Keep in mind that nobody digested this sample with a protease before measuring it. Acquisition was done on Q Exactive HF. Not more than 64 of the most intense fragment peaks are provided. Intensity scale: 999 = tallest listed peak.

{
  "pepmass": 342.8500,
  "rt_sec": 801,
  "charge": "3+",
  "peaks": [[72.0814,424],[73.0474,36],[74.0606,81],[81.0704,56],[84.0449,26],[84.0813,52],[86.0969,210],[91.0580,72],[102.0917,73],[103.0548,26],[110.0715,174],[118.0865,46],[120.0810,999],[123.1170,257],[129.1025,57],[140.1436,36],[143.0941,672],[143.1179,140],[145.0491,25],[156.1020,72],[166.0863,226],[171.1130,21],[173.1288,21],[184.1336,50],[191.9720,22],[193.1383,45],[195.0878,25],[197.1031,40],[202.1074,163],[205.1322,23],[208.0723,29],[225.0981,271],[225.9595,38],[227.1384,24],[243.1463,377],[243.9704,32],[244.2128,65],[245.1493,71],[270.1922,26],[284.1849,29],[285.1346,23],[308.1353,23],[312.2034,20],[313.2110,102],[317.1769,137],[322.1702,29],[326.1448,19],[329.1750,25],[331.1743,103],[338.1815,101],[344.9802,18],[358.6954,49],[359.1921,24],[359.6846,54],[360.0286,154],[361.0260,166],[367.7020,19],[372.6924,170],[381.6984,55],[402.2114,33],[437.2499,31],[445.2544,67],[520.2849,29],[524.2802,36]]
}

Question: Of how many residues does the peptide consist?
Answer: 9 residues.

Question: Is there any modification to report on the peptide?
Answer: No, nothing to report.

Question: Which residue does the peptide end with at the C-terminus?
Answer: F = phenylalanine.

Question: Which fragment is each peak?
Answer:
166.09	y1
225.10	b2
338.18	b3
437.25	b4
524.28	b5
331.17	b6^2+
381.70	b7^2+
322.17	b6-18^2+
372.69	b7-18^2+
197.10	a2
308.14	internal SHT-18
326.14	internal SHT
72.08	imm V
74.06	imm T
86.10	imm L/I
110.07	imm H
120.08	imm F

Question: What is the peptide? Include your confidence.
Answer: {"SHLVSHTVF": "99%"}

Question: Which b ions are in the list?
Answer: b2, b3, b4, b5, b6 and b7.

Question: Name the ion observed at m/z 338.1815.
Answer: m/z 338.1815 is labelled b3, which refers to the first 3 residues (SHL), charge 1+.